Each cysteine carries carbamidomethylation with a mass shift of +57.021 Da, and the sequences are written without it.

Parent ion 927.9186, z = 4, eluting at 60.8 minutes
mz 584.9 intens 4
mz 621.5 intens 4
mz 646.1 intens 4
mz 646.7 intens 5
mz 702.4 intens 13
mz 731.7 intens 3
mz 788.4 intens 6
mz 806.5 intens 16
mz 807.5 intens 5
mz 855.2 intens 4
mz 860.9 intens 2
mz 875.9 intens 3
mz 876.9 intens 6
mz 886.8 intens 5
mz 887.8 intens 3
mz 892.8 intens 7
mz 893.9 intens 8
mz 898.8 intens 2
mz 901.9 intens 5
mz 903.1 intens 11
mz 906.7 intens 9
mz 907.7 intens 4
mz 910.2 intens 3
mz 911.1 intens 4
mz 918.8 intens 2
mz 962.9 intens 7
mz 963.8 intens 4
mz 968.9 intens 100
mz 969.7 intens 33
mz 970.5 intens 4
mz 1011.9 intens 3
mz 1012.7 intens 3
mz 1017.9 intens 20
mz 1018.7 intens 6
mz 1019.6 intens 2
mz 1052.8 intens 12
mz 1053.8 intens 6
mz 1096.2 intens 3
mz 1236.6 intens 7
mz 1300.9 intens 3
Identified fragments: 702.4 -> y22+++, 806.5 -> b7, 807.5 -> b7 isotope, 903.1 -> b8, 968.9 -> y20++, 1052.8 -> y22++, 1096.2 -> y23++
Putative IDs:
1) DSLDDLFPNEDEQSPAPSPGGGDVAAQHGGYEIPAR (good, 90%)
Elemental formula: C158H234N44O60 | Bond coverage: 5 of 35 | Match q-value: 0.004 | Protein match: Kinesin light chain 2 (Klc2, O88448) | Residues: 161-196 | Organism: Mus musculus | Observed mass: 3707.645 Da | Order taken from the database: D1-F7, N9-Q13, P15-A16, P17-R36

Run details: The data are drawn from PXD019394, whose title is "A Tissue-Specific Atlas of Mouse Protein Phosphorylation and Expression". The sample derives from Mus musculus. Experimental condition: run type: fraction series; material: brain; extract: whole proteome, in-gel tryptic digest; fraction: 6. The proteins underwent trypsin digestion. Instrument: LTQ Orbitrap; fragmentation: CID. Fragment masses are of low resolution, good to about 0.5 m/z.